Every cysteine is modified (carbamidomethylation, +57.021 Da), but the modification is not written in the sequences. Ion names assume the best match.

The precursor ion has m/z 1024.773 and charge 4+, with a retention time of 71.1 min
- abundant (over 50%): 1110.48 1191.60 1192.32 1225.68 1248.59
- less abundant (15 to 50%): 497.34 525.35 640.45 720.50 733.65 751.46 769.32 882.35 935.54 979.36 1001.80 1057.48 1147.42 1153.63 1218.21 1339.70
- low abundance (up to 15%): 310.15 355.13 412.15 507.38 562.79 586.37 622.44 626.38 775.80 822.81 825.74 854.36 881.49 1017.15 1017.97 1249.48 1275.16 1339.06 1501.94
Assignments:
- y_6, 626.38
- y_11(2+), 562.79
- y_14(2+) +PED, 733.65
- y_16(2+) +AI, 825.74
- y_28(2+), 1501.94
- y_28(3+), 1001.80
- y_33(3+), 1191.60
- b_4, 355.13
- b_5 +G, 412.15
- b_6 +I, 525.35
- b_7 +D, 640.45
- b_8 +E, 769.32
- b_21(2+), 1110.48
- y_9-NH3, 935.54
- b_6-H2O, 507.38
- b_7-H2O, 622.44
- b_8-H2O, 751.46
- b_20-H2O(2+), 1057.48
- a_6, 497.34
What it could be:
1. ALGLGIDEPVETYSTSTHLFSDLAIPEDATGRLPGAEPR - probable
Molecular formula: C180H283N47O62; Calculated mass: 4095.0437 Da; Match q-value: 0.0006; Organism: Cutibacterium granulosum; Precursor neutral mass: 4095.063 Da

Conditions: The analysed material came from Cutibacterium granulosum DSM 20700. The proteins underwent trypsin digestion. Fragment spectra were generated by CID and measured on Orbitrap Fusion Lumos. The fragment scans are low resolution (about ±0.5 m/z).